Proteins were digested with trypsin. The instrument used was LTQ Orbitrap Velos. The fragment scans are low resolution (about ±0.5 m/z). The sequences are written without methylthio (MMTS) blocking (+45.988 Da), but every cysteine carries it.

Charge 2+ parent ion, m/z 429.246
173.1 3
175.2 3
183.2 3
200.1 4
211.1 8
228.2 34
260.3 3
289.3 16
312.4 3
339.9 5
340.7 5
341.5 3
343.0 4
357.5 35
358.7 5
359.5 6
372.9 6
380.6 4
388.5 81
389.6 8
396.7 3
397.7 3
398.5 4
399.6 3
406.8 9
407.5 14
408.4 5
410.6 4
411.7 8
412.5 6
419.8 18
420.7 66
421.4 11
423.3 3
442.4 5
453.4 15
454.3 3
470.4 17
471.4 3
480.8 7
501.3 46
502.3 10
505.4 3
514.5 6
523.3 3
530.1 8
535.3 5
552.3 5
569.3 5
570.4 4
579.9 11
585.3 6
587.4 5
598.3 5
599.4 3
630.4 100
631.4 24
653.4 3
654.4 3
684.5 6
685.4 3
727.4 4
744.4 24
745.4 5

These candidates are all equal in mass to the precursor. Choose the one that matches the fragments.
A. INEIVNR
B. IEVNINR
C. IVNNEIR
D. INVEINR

INEIVNR, labeled A.

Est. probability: 99%
Annotation: 175.2 = y1, 289.3 = y2, 388.5 = y3, 501.3 = y4, 630.4 = y5, 744.4 = y6, 228.2 = b2, 357.5 = b3, 470.4 = b4, 569.3 = b5, 211.1 = b2-NH3, 453.4 = b4-NH3, 420.7 = prec-H2O++, 389.6 = y3 13C, 454.3 = b4-NH3 13C, 471.4 = b4 13C, 502.3 = y4 13C, 631.4 = y5 13C, 745.4 = y6 13C